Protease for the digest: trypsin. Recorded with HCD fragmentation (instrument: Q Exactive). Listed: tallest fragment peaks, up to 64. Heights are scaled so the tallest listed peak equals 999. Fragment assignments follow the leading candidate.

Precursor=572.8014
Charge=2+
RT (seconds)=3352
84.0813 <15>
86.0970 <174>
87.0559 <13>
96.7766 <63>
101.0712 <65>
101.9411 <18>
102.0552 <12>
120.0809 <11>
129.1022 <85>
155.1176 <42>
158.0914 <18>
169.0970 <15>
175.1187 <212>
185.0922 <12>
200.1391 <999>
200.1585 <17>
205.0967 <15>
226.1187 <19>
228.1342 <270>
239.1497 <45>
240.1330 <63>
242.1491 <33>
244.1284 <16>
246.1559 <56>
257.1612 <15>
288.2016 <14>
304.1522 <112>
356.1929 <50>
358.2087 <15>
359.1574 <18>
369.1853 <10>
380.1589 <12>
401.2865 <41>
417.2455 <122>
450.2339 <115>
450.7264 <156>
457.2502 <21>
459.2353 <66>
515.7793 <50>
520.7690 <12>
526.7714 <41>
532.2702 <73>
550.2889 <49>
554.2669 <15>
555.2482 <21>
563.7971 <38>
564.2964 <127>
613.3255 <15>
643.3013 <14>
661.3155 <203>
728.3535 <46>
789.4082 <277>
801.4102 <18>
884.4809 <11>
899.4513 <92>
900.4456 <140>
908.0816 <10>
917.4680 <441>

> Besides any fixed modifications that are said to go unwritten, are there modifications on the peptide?
Yes. What should be reported: carbamidomethylation on the N-terminus.

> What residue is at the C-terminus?
Residue: arginine (R).

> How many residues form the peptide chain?
Length: 9 residues.

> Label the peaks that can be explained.
y1 at 175.12 | y3 at 417.25 | y4 at 532.27 | y5 at 661.32 | y6 at 789.41 | y7 at 917.47 | y7^2+ at 459.24 | y8^2+ at 515.78 | b2 at 228.13 | b3 at 356.19 | b5 at 613.33 | b6 at 728.35 | y1-NH3 at 158.09 | y5-H2O at 643.30 | y7-H2O at 899.45 | y7-NH3 at 900.45 | y7-H2O^2+ at 450.23 | y7-NH3^2+ at 450.73 | a1 at 87.06 | a2 at 200.14 | precursor-H2O^2+ at 563.80 | internal-IQ at 242.15 | internal-QK at 257.16 | imm. K-NH3 at 84.08 | imm. L/I at 86.10 | imm. Q at 101.07 | imm. E at 102.06

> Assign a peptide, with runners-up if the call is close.
(+57.02)-GIQKEDIER
Match probability: 0.85

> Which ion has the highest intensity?
The ion at m/z 200.1391 is a2, corresponding to the first 2 residues (GI), charge 1+, minus CO.

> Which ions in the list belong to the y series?
y1, y3, y4, y5, y6, y7 and y8.

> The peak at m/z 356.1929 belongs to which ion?
m/z 356.1929 is identified as b3, representing the first 3 residues (GIQ), charge 1+.